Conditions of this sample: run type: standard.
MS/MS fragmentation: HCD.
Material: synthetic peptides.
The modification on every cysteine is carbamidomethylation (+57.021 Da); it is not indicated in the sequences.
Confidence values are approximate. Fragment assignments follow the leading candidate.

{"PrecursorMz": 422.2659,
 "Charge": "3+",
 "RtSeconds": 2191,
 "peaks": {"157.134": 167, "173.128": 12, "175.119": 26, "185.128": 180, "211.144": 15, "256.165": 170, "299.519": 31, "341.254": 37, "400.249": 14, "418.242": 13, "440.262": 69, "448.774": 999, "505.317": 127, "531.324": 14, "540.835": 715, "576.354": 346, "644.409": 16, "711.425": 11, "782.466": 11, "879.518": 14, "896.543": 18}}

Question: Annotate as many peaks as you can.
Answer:
157.134 → a2
175.119 → y1
185.128 → b2
211.144 → int(IP)
256.165 → b3
400.249 → y8^2
440.262 → y9-17^2
448.774 → y9^2
505.317 → y10^2
540.835 → y11^2
576.354 → y12^2
711.425 → y7-17
782.466 → y8-17
879.518 → y9-17
896.543 → y9

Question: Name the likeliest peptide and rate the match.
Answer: LAAIPAALARAAR
Certainty: near certain, 99%
Lower-ranked matches: -

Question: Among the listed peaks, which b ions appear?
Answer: b2 and b3.

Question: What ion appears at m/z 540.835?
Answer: m/z 540.835 is labelled y11^2, which refers to the last 11 residues (AIPAALARAAR), charge 2+.

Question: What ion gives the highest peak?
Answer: m/z 448.774: y9^2, the last 9 residues (PAALARAAR), charge 2+.